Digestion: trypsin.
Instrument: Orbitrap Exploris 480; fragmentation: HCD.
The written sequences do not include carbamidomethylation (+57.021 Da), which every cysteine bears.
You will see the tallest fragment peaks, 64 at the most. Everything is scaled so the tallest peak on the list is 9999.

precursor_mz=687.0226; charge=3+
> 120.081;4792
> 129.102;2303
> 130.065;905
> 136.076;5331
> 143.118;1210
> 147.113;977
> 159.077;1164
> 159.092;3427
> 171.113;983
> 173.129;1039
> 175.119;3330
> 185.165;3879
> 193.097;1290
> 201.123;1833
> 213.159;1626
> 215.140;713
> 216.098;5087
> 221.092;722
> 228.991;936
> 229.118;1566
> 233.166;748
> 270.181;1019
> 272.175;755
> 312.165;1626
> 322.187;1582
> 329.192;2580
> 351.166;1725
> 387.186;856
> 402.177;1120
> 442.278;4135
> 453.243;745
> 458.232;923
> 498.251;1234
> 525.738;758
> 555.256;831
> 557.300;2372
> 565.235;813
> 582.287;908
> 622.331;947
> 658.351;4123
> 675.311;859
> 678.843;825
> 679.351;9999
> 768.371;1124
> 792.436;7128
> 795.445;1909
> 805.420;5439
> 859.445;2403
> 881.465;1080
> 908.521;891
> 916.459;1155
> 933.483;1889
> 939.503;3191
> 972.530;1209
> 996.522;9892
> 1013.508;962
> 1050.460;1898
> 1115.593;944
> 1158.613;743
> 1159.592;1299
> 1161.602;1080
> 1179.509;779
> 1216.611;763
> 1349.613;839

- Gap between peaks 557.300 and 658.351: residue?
  Taking the difference yields 101.051, in agreement with threonine (T), residue mass 101.048.

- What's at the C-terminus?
  That is arginine (R).

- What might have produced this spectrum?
    QNKVEWIDLQFTDLPGR (99%)

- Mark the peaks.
  120.081 -> Imm-F, 159.092 -> Imm-W, 175.119 -> y1, 312.165 -> y3-NH3, 329.192 -> y3, 442.278 -> y4, 453.243 -> b4-NH3, 458.232 -> y8-H2O++, 498.251 -> b8-H2O++, 557.300 -> y5, 582.287 -> b5-NH3, 658.351 -> y6, 768.371 -> b6-NH3, 805.420 -> y7, 881.465 -> b7-NH3, 916.459 -> y8-NH3, 933.483 -> y8, 1013.508 -> b8, 1161.602 -> y10
Looks chimeric with: LVGIDTLGIEPYDHTDFR (3+, m/z 687.68): 213.159 -> b2, 270.181 -> b3, 322.187 -> y2, 1050.460 -> y8, 1179.509 -> y9, 1349.613 -> y11